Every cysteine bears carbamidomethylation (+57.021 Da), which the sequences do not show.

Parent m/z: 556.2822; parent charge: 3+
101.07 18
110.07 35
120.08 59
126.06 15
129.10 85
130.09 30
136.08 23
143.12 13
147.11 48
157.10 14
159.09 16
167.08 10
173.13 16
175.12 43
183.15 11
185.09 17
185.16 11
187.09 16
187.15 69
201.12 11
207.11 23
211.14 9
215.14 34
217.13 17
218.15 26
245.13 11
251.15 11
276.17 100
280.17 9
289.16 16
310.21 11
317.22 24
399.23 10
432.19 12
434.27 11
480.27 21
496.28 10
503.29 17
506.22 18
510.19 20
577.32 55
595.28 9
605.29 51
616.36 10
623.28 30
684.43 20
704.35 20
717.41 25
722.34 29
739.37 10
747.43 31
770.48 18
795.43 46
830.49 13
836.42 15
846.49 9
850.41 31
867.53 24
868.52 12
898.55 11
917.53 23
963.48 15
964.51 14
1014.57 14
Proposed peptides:
#1 DQEHLVQLVVDDTR, 0.99
Monoisotopic mass: 1665.8322 Da
Error: -4.5 ppm
Share of listed intensity explained: 28%
Backbone bonds with an ion: 9 of 13
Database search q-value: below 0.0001
Species: Neurospora crassa
Measured neutral mass: 1665.825 Da
Order taken from the database: D1-H4
Peak labels:
| m/z | ion |
|---|---|
| 101.07 | imm(Q) |
| 110.07 | imm(H) |
| 175.12 | y1 |
| 276.17 | y2 |
| 506.22 | y4 |
| 510.19 | b4 |
| 595.28 | a5 |
| 605.29 | y5 |
| 623.28 | b5 |
| 704.35 | y6 |
| 722.34 | b6 |
| 850.41 | b7 |
| 963.48 | b8 |

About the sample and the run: Material from Neurospora crassa was analysed. Conditions of this sample: strain: FGSC 2489; genotype: wild type; medium: Vogel's salts, pre-grown on 2% sucrose; treatment: D-galacturonic acid + L-rhamnose; dose: 1 mM each; time: 2 minute. Proteolysis was carried out with trypsin. Acquired on Q Exactive.